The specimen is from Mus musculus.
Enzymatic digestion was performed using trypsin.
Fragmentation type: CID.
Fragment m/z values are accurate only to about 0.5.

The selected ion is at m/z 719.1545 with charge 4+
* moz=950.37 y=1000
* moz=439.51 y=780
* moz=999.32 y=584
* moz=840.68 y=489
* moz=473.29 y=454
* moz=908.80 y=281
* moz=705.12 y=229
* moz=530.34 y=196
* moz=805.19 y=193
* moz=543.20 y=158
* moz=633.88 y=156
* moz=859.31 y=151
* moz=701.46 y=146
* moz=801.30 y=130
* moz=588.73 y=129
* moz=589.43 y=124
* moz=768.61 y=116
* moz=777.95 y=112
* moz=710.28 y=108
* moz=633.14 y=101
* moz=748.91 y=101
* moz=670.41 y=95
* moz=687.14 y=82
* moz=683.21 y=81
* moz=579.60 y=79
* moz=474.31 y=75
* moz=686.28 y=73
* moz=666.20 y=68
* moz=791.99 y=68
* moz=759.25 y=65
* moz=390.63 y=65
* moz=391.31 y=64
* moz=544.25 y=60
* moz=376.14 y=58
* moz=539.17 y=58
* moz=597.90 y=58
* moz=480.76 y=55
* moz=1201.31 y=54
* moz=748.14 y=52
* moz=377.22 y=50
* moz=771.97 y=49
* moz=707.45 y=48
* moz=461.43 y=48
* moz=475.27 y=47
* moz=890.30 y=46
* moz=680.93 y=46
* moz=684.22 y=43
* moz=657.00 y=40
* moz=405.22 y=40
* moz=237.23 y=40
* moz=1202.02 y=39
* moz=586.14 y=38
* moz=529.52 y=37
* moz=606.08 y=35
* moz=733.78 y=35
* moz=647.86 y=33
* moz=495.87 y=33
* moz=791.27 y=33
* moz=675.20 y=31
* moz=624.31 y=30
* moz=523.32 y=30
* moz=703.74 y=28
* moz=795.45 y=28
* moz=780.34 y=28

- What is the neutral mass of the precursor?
  2872.589 Da. Working: subtract the proton mass 1.00728 from the m/z, then multiply by 4.

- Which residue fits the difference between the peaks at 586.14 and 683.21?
  That is a gap of 97.07, so it matches proline (P) (residue mass 97.05).

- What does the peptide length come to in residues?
  23 amino acid residues.

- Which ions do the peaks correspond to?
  {"y1 +K[+229.1629]": 376.14, "y2 +P": 473.29, "y2++": 237.23, "y3 +I": 586.14, "y4 +P": 683.21, "y5 +P": 780.34, "y6++ +P": 439.51, "y10++": 705.12, "y12++ +IS": 805.19, "y13++ +A": 840.68, "y20+++": 777.95, "b3 +[+229.1629]-VTI": 543.20, "b11++": 633.14, "b16++": 908.80, "b17++ +T[+79.9663]": 999.32, "y7-H3PO4++": 480.76, "y13-H3PO4++": 791.27, "b17-H3PO4++": 950.37, "b15++ or y6-H2O": 859.31, "y2 13C": 474.31, "b3 13C": 544.25, "y4 13C": 684.22}

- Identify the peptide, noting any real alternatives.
  [+229.1629]-VTIPPPSSSVAISNHVT[+79.9663]PPPIPK[+229.1629]
Match confidence: very high, 99%

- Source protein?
  Adaptin ear-binding coat-associated protein 1 (Necap1, Q9CR95), residues 195 to 217.

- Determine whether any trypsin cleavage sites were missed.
  No site was missed.

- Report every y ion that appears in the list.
  y1, y2, y3, y4, y5, y6, y10, y12, y13 and y20.